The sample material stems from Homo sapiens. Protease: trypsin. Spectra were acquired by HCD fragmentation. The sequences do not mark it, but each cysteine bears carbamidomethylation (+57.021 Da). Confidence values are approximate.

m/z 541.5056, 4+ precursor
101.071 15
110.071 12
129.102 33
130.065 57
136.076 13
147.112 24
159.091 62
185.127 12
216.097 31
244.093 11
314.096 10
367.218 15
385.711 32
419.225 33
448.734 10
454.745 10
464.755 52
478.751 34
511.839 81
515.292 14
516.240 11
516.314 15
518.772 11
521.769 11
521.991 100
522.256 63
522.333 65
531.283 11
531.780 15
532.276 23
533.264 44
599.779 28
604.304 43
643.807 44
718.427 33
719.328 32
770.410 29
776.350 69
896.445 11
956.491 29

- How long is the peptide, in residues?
  It contains 20 residues.

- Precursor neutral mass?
  That works out to 2161.993 Da: (m/z − 1.00728) × 4.

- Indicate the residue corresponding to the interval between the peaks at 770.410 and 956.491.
  The gap comes to 186.081. The residue that fits is tryptophan (W), residue mass 186.079.

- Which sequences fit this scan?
  1) RKTEPSAWSQDTGDANTNGK, high, 99%

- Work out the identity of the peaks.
  776.35 = y8, 159.09 = imm(W), 533.26 = y5, 643.81 = b11^2, 604.30 = y6, 478.75 = b8^2, 419.23 = y4, 129.10 = y1-H2O, 385.71 = b7^2, 719.33 = y7, 216.10 = internal SQ, 770.41 = b7, 956.49 = b8, 147.11 = y1, 101.07 = imm(Q), 515.29 = b4, 516.24 = y5-NH3, 244.09 = internal QD

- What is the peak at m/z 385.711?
  m/z 385.711 is due to b7^2, that is, the first 7 residues (RKTEPSA), charge 2+.

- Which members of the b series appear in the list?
  b4, b7, b8 and b11.

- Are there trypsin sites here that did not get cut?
  2, on the C-terminal side of R1 and K2.

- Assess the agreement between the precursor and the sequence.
  The error is -2.6 ppm relative to the theoretical m/z of 541.5070.